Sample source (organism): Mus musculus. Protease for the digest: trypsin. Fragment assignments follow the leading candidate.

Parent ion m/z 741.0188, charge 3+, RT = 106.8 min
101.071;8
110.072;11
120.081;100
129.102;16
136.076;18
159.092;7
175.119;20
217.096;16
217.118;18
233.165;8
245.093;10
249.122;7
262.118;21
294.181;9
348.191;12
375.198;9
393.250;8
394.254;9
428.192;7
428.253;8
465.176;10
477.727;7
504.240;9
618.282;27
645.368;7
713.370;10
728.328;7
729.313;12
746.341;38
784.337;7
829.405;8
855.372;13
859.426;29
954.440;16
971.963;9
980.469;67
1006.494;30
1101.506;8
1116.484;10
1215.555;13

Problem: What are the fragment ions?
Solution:
175.12,y1 +R
375.20,y3 +AE
504.24,y4 +E
618.28,y5 +N
746.34,y6 +Q
859.43,y7 +L
1006.49,y8 +F
980.47,y16++
262.12,b2 +FN
1116.48,b9
1215.56,b10 +V
728.33,y6-H2O
729.31,y6-NH3
971.96,y16-NH3++
245.09,b2-NH3
784.34,int PWNRDD
101.07,imm Q
120.08,imm F
159.09,imm W

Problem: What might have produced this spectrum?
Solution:
1. FNPWNRDDAVFLQNEAER (prob. 99%)

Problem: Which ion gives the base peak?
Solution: The identity of the m/z 120.081 peak is imm F: the immonium ion of phenylalanine.

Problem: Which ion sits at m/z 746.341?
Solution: That peak, m/z 746.341, is y6: the last 6 residues (QNEAER), charge 1+.

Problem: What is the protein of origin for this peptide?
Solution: Protein 4.2 (Epb42, P49222), residues 138 to 155.

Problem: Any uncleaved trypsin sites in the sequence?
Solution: missed=1; after R6.